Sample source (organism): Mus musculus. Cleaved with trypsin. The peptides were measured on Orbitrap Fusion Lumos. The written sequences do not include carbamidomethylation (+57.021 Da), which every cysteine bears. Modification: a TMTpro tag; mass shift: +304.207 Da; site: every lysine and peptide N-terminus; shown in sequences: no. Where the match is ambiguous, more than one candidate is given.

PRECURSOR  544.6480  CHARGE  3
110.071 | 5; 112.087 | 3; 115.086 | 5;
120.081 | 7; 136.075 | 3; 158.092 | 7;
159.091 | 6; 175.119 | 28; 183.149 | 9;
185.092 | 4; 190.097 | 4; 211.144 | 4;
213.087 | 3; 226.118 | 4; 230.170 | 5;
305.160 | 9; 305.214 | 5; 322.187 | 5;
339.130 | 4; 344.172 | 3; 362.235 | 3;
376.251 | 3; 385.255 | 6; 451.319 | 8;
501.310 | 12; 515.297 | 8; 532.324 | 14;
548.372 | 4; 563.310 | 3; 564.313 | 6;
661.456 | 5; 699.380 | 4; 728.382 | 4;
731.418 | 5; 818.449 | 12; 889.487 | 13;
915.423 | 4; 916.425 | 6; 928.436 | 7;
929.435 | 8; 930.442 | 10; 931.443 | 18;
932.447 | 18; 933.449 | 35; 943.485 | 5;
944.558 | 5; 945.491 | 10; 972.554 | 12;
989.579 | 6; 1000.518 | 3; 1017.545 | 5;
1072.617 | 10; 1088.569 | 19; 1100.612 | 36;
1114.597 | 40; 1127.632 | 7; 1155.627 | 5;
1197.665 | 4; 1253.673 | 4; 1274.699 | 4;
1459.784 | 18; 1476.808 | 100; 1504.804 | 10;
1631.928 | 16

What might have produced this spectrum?
GRPQASAQPIFR - very high, 99%

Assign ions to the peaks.
175.119 [y1]; 322.187 [y2]; 532.324 [y4]; 731.418 [y6]; 818.449 [y7]; 889.487 [y8]; 1017.545 [y9]; 1114.597 [y10]; 362.235 [b1]; 972.554 [b7]; 1100.612 [b8]; 1197.665 [b9]; 158.092 [y1-NH3]; 305.160 [y2-NH3]; 515.297 [y4-NH3]; 1000.518 [y9-NH3]; 1253.673 [y11-NH3]; 501.310 [b2-NH3]; 944.558 [a7]; 1072.617 [a8]; 1631.928 [parent]; 112.087 [imm. R-NH3]; 120.081 [imm. F]; 305.214 [tag ion]

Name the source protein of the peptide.
Collagen alpha-2(XI) chain (Col11a2, Q64739), residues 129 to 140.

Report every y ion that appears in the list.
y1, y2, y4, y6, y7, y8, y9 and y10.

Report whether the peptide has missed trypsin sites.
No.